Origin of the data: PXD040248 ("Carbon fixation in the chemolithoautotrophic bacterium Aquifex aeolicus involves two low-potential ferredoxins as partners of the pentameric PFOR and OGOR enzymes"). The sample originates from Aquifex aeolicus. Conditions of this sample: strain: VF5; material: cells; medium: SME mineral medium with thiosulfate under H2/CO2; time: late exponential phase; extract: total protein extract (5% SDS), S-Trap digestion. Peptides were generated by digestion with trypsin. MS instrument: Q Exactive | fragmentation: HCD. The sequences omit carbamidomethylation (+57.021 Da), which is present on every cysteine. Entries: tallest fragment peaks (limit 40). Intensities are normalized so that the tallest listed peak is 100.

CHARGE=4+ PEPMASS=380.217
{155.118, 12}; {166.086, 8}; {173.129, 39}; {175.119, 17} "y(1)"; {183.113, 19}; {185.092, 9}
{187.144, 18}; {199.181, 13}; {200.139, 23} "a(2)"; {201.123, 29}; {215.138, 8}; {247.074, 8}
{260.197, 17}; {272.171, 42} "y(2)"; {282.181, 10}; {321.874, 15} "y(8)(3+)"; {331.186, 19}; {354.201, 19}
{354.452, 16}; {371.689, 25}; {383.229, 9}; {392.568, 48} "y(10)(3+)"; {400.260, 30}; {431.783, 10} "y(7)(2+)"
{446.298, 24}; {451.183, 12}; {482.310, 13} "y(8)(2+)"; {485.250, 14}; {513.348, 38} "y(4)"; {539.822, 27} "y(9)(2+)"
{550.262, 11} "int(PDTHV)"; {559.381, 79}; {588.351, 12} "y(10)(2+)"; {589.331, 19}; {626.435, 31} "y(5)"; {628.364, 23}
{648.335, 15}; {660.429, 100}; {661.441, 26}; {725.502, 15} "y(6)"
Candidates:
1. NLDPDTHVIIKPR	almost certain
Chemical formula: C67H112N20O20; Calculated mass: 1516.8362 Da; Share of listed intensity explained: 33%; Bond coverage: 9 of 12; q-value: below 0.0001; Species: Aquifex aeolicus